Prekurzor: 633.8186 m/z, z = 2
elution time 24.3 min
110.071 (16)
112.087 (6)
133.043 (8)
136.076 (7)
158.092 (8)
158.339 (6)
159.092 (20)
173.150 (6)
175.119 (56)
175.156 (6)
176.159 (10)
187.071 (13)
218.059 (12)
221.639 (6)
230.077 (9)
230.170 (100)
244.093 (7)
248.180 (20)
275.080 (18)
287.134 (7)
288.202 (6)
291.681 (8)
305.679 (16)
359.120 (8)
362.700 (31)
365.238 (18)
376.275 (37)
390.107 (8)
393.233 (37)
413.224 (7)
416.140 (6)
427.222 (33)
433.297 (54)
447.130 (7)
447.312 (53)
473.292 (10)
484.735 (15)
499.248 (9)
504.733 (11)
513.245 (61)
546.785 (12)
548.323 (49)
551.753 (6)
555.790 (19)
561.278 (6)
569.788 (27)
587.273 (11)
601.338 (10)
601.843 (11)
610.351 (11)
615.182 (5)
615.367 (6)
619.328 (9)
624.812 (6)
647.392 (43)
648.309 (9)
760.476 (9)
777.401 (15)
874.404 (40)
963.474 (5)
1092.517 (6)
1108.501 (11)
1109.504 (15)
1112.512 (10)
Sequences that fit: {"[TMT6plex]-YPESAWER": "near certain, 99%"}
Mods: a TMT 6/10/11-plex tag on the N-terminus; Chemical formula: C55[13C]4H84N13[15N]O17; Share of listed intensity explained: 32%; Bonds covered: 6 of 7; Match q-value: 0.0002; From protein: HDOD domain-containing protein (DQK91_14645, A0A6P1ZI06); Residues: 421-428; Observed mass: 1265.623 Da; Order not fixed by the main ion series: P2-E3
Fragment matches:
m/z 112.087: Imm-R-NH3
m/z 136.076: Imm-Y
m/z 158.092: y1-NH3
m/z 159.092: Imm-W
m/z 175.119: y1
m/z 230.170: tag ion
m/z 287.134: y2-NH3
m/z 365.238: a1
m/z 393.233: b1
m/z 561.278: y4
m/z 619.328: b3
m/z 624.812: precursor-H2O^2+
m/z 648.309: y5
m/z 777.401: b5
m/z 874.404: y7
m/z 963.474: b6
m/z 1092.517: b7

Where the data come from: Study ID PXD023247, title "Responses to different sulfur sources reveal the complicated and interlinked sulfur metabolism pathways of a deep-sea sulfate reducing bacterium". Sample organism: Oceanidesulfovibrio marinus. Digested with trypsin. The mass spectrometer used was Q Exactive Plus, with HCD as the fragmentation method.